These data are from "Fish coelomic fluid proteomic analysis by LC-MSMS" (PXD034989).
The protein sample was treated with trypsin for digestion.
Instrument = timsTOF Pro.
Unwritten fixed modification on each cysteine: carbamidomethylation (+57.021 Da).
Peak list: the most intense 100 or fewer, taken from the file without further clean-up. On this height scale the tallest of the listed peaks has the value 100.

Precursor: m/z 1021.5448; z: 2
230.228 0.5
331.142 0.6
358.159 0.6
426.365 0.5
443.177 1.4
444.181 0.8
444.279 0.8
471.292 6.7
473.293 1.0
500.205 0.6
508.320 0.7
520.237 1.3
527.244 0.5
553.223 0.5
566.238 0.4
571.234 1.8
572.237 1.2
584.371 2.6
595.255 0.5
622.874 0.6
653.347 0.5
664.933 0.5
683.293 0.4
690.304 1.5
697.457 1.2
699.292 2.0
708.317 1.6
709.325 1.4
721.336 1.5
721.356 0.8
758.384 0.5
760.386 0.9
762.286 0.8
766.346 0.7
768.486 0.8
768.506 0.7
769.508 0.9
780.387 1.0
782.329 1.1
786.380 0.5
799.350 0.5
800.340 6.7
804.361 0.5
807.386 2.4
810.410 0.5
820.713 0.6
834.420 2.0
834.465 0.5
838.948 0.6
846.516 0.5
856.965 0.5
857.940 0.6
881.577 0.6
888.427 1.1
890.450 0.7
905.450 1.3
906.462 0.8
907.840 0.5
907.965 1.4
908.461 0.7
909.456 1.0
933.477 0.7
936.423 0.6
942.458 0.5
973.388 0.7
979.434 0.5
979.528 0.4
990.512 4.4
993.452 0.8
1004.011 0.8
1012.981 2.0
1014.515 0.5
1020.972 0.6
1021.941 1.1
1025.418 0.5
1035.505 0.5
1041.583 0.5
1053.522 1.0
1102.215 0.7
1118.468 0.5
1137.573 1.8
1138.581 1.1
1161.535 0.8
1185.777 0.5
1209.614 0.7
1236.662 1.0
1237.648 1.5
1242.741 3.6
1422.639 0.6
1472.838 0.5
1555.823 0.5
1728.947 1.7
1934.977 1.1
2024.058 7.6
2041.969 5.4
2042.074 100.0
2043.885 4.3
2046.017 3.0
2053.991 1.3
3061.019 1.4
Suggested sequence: SPEEGAQTPTYLALLPVGAK - fairly confident, 90%
Molecular formula: C92H148N22O30 | Theoretical neutral mass: 2041.0732 Da | Explained intensity: 59% | Bonds covered: 9 of 19 | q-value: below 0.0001 | From protein: carbonyl reductase (NADPH) (DHCA, B5X438) | Residues: 242-261 | Precursor neutral mass: 2041.075 Da
Assigned peaks: 443.177 (b4) | 444.181 (b4+i) | 471.292 (y5) | 553.223 (b6-H2O) | 571.234 (b6) | 572.237 (b6+i) | 584.371 (y6) | 697.457 (y7) | 699.292 (b7) | 782.329 (b8-H2O) | 800.340 (b8) | 881.577 (y9) | 1242.741 (y12) | 1728.947 (y17) | 2042.074 (precursor)
Another precursor seems to contribute: EVTGTGYVVFGVITTENEK [z=2] - 708.317 (b7) | 721.336 (y6) | 807.386 (b8) | 834.420 (y7) | 990.512 (y9) | 1053.522 (b10) | 1137.573 (y10) | 1209.614 (b12)